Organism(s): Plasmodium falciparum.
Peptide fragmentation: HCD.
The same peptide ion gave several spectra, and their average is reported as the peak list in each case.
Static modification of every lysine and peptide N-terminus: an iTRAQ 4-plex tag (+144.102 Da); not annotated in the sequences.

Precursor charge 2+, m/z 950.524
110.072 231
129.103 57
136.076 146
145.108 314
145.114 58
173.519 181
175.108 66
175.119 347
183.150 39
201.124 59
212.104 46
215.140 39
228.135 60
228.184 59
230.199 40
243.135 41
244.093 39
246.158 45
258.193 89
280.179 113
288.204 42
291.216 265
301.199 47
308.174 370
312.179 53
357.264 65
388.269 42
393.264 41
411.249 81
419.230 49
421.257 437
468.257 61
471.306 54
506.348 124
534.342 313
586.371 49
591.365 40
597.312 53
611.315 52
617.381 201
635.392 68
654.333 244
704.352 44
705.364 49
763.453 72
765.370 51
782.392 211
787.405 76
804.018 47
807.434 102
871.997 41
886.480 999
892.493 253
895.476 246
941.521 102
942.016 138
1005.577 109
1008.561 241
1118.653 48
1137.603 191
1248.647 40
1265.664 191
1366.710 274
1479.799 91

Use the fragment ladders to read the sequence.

Given a precursor m/z of 950.524 and a charge of 2+, the neutral mass equals 1899.033 Da.

From a start of water plus a proton (19.018), the y ions read from the C-terminal end:
y1 175.119: +156.101 = R
y2 312.179: +137.060 = H
y3 411.249: +99.070 = V
y 597.312: +186.063 = a gap that fits W, or A + D, or E + G (order open)
y 654.333: +57.021 = G
y 782.392: +128.059 = Q
y 895.476: +113.084 = L/I
y 1008.561: +113.085 = L/I
y 1137.603: +129.042 = E
y 1265.664: +128.061 = Q
y 1366.710: +101.046 = T
y 1479.799: +113.089 = L/I
MH+ - last y ion: 420.24 = a gap that fits L/I + Y, after taking off the terminal +144.10 (order open)

The b-ion series, read from the N-terminus, with a start of 1.007 (one proton):
b1 308.174: +307.167 = Y with the terminal +144.10
b2 421.257: +113.083 = L/I
b3 534.342: +113.085 = L/I
b4 635.392: +101.050 = T
b5 763.453: +128.061 = Q
b6 892.493: +129.040 = E
b7 1005.577: +113.084 = L/I
b8 1118.653: +113.076 = L/I

That gives YLLTQELLQG[186.063]VHR; these steps do not settle the rest. L = Leu or Ile.

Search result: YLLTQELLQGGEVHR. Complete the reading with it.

186.063 = GE (calculated 186.064)
The peptide's calculated mass is 1899.034 Da.

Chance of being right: 99%
Assigned peaks:
| m/z | ion |
|---|---|
| 175.119 | y1+ |
| 312.179 | y2+ |
| 411.249 | y3+ |
| 597.312 | y5+ |
| 654.333 | y6+ |
| 782.392 | y7+ |
| 895.476 | y8+ |
| 1008.561 | y9+ |
| 1137.603 | y10+ |
| 1265.664 | y11+ |
| 1366.710 | y12+ |
| 1479.799 | y13+ |
| 308.174 | b1+ |
| 421.257 | b2+ |
| 534.342 | b3+ |
| 635.392 | b4+ |
| 763.453 | b5+ |
| 892.493 | b6+ |
| 1005.577 | b7+ |
| 1118.653 | b8+ |
| 765.370 | y7-NH3+ |
| 1248.647 | y11-NH3+ |
| 617.381 | b4-H2O+ |
| 280.179 | a1+ |
| 393.264 | a2+ |
| 506.348 | a3+ |
| 941.521 | precursor-H2O++ |
| 942.016 | precursor-NH3++ |
| 215.140 | internal-LT |
| 243.135 | internal-EL |
| 244.093 | internal-GGE |
| 110.072 | imm(H) |
| 136.076 | imm(Y) |
| 145.108 | intact tag |